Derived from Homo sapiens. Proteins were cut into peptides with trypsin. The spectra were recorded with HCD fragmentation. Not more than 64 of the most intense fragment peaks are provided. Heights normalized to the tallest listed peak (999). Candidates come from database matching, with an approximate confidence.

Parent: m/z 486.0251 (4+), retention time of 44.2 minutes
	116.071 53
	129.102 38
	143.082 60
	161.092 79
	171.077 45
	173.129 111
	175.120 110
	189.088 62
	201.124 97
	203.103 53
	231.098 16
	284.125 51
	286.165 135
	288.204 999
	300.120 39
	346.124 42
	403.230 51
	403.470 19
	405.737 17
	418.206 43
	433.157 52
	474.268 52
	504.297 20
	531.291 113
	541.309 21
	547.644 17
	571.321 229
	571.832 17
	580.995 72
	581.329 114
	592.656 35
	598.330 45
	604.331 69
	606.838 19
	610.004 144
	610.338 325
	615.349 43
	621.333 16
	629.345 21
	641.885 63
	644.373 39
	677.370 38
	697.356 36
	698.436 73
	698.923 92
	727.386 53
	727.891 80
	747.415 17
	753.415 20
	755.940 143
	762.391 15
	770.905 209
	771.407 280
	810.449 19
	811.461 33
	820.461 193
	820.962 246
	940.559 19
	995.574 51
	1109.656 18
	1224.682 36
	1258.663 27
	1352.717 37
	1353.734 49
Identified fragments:
y1 +R	175.120
y2 +I	288.204
y3 +D	403.230
y4 +A	474.268
y5 +P	571.321
y5^2+	286.165
y11^2+	641.885
y13^2+ +DI	755.940
y13^3+	504.297
y14^2+ +E	820.461
y15^3+ +T	580.995
y16^3+ +S	610.004
b2 +IS	201.124
b11^2+	629.345
y14-H2O^2+	811.461
b12-NH3	1353.734
b12-NH3^2+	677.370
a2	173.129
internal ST-CO	161.092
internal ST-H2O	171.077
internal ST	189.088
internal TE-CO	203.103
internal TE	231.098
internal PAD	284.125
internal TED	346.124
internal STED	433.157
y15^3+ M+1	581.329
y14^2+ M+1	820.962
Possible sequences:
1) ISTEDINKRLSLPADIR (prob. 0.99)
PTMs: none
Elemental formula: C83H145N25O28
Error: +1.1 ppm
Intensity explained: 61%
Precursor neutral mass: 1940.071 Da
Stretches of unproven order: D5-I6, N7-S11